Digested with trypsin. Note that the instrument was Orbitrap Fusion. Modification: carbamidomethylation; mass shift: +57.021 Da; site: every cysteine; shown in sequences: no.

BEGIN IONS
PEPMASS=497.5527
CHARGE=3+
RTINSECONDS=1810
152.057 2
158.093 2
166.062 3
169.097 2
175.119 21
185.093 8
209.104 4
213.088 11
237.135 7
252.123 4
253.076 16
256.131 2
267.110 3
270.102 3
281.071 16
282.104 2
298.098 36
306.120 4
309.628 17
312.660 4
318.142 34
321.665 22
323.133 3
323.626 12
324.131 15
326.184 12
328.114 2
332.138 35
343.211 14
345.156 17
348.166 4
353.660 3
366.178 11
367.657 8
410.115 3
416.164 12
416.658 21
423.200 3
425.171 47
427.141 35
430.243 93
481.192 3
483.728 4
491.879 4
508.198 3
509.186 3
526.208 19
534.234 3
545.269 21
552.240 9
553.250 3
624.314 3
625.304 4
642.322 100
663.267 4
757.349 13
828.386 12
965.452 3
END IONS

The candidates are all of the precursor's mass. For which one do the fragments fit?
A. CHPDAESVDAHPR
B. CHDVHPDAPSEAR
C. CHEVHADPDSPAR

Which one? C, CHEVHADPDSPAR.

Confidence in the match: 0.99
Peak identities: 175.119 y1, 343.211 y3, 430.243 y4, 545.269 y5, 642.322 y6, 321.665 y6²⁺, 757.349 y7, 828.386 y8, 965.452 y9, 298.098 b2, 427.141 b3, 526.208 b4, 663.267 b5, 332.138 b5²⁺, 367.657 b6²⁺, 425.171 b7²⁺, 158.093 y1-NH3, 326.184 y3-NH3, 624.314 y6-H2O, 312.660 y6-H2O²⁺, 508.198 b4-H2O, 323.133 b5-H2O²⁺, 416.164 b7-H2O²⁺, 270.102 a2, 491.879 parent-NH3³⁺, 169.097 int. PA, 185.093 int. SP, 209.104 int. HA, 213.088 int. DP, 237.135 int. VH, 256.131 int. SPA, 267.110 int. HE, 324.131 int. HAD, 328.114 int. DPD, 348.166 int. HEV-H2O, 366.178 int. HEV, 423.200 int. VHAD